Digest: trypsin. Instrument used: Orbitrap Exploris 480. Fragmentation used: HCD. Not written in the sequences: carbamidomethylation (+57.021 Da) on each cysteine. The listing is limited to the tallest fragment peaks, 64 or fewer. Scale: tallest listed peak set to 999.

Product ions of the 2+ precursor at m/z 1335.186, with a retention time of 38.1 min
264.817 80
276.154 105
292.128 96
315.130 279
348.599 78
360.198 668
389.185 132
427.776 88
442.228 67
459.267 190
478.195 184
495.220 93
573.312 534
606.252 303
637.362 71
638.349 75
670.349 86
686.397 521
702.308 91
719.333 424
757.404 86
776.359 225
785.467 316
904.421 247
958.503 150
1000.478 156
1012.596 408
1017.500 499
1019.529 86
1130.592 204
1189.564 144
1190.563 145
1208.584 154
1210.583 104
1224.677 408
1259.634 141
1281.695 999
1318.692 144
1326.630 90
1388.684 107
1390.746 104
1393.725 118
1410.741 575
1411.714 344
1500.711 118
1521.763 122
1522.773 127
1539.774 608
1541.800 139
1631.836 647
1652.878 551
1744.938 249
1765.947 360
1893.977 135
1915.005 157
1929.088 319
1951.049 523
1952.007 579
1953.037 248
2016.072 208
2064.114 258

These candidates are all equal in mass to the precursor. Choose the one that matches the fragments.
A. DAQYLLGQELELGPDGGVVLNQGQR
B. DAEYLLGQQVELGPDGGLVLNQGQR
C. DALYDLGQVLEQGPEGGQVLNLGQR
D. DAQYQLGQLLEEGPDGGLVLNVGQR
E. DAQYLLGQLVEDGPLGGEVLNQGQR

It is D, DAQYQLGQLLEEGPDGGLVLNVGQR.

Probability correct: 0.99
Fragment annotation: 292.128 -> internal QY | 315.130 -> b(3) | 360.198 -> y(3) | 459.267 -> y(4) | 478.195 -> b(4) | 573.312 -> y(5) | 606.252 -> b(5) | 686.397 -> y(6) | 702.308 -> b(6)-NH3 | 719.333 -> b(6) | 776.359 -> b(7) | 785.467 -> y(7) | 904.421 -> b(8) | 1000.478 -> b(9)-NH3 | 1012.596 -> y(10) | 1017.500 -> b(9) | 1130.592 -> b(10) | 1224.677 -> y(12) | 1259.634 -> b(11) | 1281.695 -> y(13) | 1388.684 -> b(12) | 1393.725 -> y(14)-NH3 | 1410.741 -> y(14) | 1521.763 -> y(15)-H2O | 1522.773 -> y(15)-NH3 | 1539.774 -> y(15) | 1652.878 -> y(16) | 1765.947 -> y(17) | 1951.049 -> y(19) | 2064.114 -> y(20)